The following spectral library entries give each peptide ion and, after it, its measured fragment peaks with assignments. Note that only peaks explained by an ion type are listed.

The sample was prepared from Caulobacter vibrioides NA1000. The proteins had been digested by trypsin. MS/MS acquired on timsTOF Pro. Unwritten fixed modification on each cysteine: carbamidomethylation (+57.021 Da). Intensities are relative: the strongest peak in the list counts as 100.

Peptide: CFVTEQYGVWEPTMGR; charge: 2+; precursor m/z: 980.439
<pre>
232.138 / 8 <y2>
280.111 / 30 <a2>
308.106 / 38 <b2>
363.188 / 8 <y3>
379.184 / 6 <a3>
407.175 / 40 <b3>
490.219 / 6 <b4-H2O>
522.223 / 4 <int TEQY>
561.280 / 100 <y5>
619.254 / 26 <b5-H2O>
637.261 / 20 <b5>
690.319 / 50 <y6>
747.311 / 10 <b6-H2O>
748.299 / 8 <b6-NH3>
765.323 / 36 <b6>
826.893 / 4 <y14 2+>
876.404 / 63 <y7>
928.383 / 16 <b7>
967.404 / 5 <b8-H2O>
971.436 / 13 <precursor-H2O 2+>
975.477 / 14 <y8>
985.420 / 10 <b8>
1032.492 / 58 <y9>
1056.480 / 4 <a9>
1084.483 / 23 <b9>
1195.574 / 6 <y10>
1323.619 / 4 <y11>
1452.655 / 11 <y12>
1959.874 / 78 <precursor>
</pre>
How sure: 0.99

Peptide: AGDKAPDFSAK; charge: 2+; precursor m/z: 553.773
<pre>
301.152 / 4 <int GDK>
305.183 / 7 <y3>
354.177 / 14 <b4-H2O>
360.156 / 4 <int PDF>
372.189 / 24 <b4>
415.230 / 7 <a5>
425.216 / 22 <b5-H2O>
443.224 / 44 <b5>
445.206 / 5 <b9 2+>
447.187 / 7 <int PDFS>
452.250 / 33 <y4>
518.223 / 9 <int PDFSA>
522.271 / 3 <b6-H2O>
646.319 / 8 <y6-H2O>
655.305 / 15 <b7>
664.329 / 100 <y6>
717.357 / 4 <y7-H2O>
735.368 / 54 <y7>
802.378 / 5 <b8>
863.462 / 27 <y8>
871.392 / 5 <b9-H2O>
889.409 / 6 <b9>
960.443 / 9 <b10>
978.487 / 12 <y9>
1035.512 / 24 <y10>
</pre>
How sure: 0.90